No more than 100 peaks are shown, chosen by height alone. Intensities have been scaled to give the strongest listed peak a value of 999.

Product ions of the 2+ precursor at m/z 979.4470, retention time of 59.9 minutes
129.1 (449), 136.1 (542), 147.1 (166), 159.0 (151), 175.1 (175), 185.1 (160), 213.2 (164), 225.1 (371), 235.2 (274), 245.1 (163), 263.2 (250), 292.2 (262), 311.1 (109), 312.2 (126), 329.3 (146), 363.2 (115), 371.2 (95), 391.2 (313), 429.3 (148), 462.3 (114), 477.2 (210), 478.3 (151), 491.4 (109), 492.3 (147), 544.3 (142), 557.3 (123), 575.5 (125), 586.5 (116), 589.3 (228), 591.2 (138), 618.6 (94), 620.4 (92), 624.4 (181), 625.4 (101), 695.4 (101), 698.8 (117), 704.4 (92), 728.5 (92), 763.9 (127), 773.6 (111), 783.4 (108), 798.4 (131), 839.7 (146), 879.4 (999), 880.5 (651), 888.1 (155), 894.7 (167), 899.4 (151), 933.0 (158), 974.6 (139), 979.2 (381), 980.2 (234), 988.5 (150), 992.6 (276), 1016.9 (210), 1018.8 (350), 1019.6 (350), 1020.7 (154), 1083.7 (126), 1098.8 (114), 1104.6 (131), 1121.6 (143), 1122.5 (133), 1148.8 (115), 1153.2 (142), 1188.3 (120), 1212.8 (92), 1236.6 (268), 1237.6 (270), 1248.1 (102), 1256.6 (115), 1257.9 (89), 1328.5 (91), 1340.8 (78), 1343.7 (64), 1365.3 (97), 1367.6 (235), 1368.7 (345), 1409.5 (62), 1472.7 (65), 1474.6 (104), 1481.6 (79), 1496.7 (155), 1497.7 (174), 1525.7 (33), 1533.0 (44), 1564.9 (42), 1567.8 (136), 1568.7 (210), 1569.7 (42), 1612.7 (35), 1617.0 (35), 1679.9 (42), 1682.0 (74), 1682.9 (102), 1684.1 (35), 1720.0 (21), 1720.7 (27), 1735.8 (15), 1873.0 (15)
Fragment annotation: y1-H2O+ at 129.1 | imm Y at 136.1 | y1+ at 147.1 | a2+ at 235.2 | b2-H2O+ at 245.1 | b2+ at 263.2 | a3+ at 363.2 | b3+ at 391.2 | b4+ at 462.3 | y5+ at 477.2 | b5+ at 591.2 | y6+ at 624.4 | y7+ at 695.4 | b6-H2O+ at 704.4 | y9+ at 879.4 | y9+ isotope at 880.5 | y10+ at 992.6 | y11-NH3+ at 1104.6 | y11+ at 1121.6 | y12+ at 1236.6 | y13+ at 1367.6 | b13+ at 1481.6 | y14+ at 1496.7 | y14+ isotope at 1497.7 | y15+ at 1567.8
Ranking:
#1 VYQAEMDELPSAFADGSK: very high
Modifications: none | Elemental formula: C85H128N20O31S | Calculated monoisotopic mass: 1956.8775 Da | Share of listed intensity explained: 39% | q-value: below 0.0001 | From protein: Repulsive guidance molecule A (Rgma, Q6PCX7) | Protein positions: 232-249 | Species: Mus musculus

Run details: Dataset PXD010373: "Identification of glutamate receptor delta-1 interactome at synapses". Sample from Mus musculus. The sample: strain: Swiss; material: brain synaptic membrane fraction; time: postnatal day 15; extract: immunoprecipitation, on-bead tryptic digest. Proteolytic enzyme: trypsin. Instrument: Orbitrap Fusion Lumos, HCD. Expect fragment mass errors of up to 0.5 m/z.